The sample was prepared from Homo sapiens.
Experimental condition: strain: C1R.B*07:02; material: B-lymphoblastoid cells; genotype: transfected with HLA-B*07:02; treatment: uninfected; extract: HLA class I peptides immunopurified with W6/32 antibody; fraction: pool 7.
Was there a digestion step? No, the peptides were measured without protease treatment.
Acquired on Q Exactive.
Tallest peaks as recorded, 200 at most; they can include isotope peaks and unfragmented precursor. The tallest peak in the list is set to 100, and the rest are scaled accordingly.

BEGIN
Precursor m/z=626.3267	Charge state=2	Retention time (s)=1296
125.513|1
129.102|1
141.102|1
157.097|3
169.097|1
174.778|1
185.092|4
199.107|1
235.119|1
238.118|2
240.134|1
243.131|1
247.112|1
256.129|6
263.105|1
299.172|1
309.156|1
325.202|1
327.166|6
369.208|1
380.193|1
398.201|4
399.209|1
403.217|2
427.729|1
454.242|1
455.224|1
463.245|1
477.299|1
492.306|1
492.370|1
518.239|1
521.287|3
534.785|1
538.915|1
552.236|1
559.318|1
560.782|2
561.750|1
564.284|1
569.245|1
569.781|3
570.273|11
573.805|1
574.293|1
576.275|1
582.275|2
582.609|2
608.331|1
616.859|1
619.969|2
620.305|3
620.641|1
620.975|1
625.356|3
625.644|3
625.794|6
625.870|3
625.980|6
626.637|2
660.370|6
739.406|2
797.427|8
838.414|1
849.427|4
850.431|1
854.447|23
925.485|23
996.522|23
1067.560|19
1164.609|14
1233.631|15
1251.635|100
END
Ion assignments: y4 403.217, y5 559.318, y6 660.370, y7 797.427, y8 854.447, y8²⁺ 427.729, y9 925.485, y9²⁺ 463.245, y10 996.522, y11 1067.560, y12 1164.609, b2 185.092, b3 256.129, b4 327.166, b5 398.201, b6 455.224, b9 849.427, b12²⁺ 560.782, y9-H2O²⁺ 454.242, y12-H2O²⁺ 573.805, y12-NH3²⁺ 574.293, b3-H2O 238.118, b4-H2O 309.156, b5-H2O 380.193, a2 157.097, a4 299.172, precursor 1251.635, internal-PA-CO 141.102, internal-PA 169.097, internal-PAA 240.134, b9 isotope 850.431
Sequence: SPAAAGHTRPSSL (prob. 99%)
Chemical formula: C52H86N18O18
Monoisotopic mass: 1250.6367 Da
Explained intensity: 75%
Cleavages seen: 10 of 12
Order not shown by the fragments: P10-S12